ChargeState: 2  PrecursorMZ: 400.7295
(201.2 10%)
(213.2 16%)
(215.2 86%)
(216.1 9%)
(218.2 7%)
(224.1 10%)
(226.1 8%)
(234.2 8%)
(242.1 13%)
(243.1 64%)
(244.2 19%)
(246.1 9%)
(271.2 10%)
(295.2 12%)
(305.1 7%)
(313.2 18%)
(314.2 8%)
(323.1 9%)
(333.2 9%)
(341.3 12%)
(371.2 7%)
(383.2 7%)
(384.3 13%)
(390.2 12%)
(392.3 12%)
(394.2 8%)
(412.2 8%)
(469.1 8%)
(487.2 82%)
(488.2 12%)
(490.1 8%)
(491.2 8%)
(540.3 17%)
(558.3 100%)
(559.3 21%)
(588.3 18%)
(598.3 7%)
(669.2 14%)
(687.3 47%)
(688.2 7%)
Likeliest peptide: LEAPGSVK
Conf.: 99%
Alternative assignments: nothing close
Elemental formula: C35H61N9O12; Mass error: +0.6 ppm; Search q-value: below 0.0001; Protein match: Uncharacterized HTH-type transcriptional regulator YezE (yezE, Q7WY76); Position in protein: 74-81; Measured neutral mass: 799.444 Da
Annotated peaks: a2 = 215.2 | b2 = 243.1 | y2 = 246.1 | y3 = 333.2 | a4 = 383.2 | y4 = 390.2 | y5 = 487.2 | y5 M+1 = 488.2 | y6-H2O = 540.3 | y6 = 558.3 | y6 M+1 = 559.3 | y7 = 687.3 | y7 M+1 = 688.2

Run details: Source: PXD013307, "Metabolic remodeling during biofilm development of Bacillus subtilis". The sample was obtained from Bacillus subtilis subsp. subtilis NCIB 3610 = ATCC 6051 = DSM 10. Sample conditions: strain: NCIB 3610; material: pellicle biofilm cells; time: 32 h. Digest: trypsin. Fragmentation: HCD. The fragment scans are low resolution (about ±0.5 m/z).